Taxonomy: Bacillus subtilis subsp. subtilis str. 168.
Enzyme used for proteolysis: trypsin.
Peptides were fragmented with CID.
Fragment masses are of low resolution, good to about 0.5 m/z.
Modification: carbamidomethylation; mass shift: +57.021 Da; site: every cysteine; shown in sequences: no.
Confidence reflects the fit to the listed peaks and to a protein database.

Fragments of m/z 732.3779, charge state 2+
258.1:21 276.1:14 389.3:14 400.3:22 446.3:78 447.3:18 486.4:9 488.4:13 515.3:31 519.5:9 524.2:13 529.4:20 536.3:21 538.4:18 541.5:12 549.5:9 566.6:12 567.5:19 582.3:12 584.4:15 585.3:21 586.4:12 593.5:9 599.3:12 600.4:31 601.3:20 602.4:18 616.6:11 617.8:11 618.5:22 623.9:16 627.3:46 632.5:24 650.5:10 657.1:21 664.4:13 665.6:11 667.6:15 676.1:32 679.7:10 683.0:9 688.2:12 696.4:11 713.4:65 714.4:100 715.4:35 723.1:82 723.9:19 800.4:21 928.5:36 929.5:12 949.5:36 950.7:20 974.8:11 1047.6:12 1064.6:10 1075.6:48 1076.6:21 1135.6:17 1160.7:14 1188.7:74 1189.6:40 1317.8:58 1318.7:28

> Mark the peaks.
276.1 (y2); 389.3 (y3); 536.3 (y4); 664.4 (y5); 949.5 (y7); 1064.6 (y8); 1135.6 (y9); 632.5 (y10^2); 676.1 (y11^2); 400.3 (b4); 515.3 (b5); 800.4 (b7); 928.5 (b8); 1075.6 (b9); 538.4 (b9^2); 1188.7 (b10); 1317.8 (b11); 1047.6 (a9 or y8-NH3); 723.1 (p-H2O^2); 929.5 (b8 isotope); 950.7 (y7 isotope); 1076.6 (b9 isotope); 1189.6 (b10 isotope); 1318.7 (b11 isotope)

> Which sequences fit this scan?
{"ISQADREQFIEK": "very strong"}

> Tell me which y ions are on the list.
y2, y3, y4, y5, y7, y8, y9, y10 and y11.

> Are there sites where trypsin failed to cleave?
Missed sites: 1, after R6.

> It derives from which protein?
Oligopeptide transport system permease protein AppB (appB, P42062), residues 43 to 54.

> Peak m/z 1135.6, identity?
The signal at m/z 1135.6 corresponds to y9, namely the last 9 residues (ADREQFIEK), charge 1+.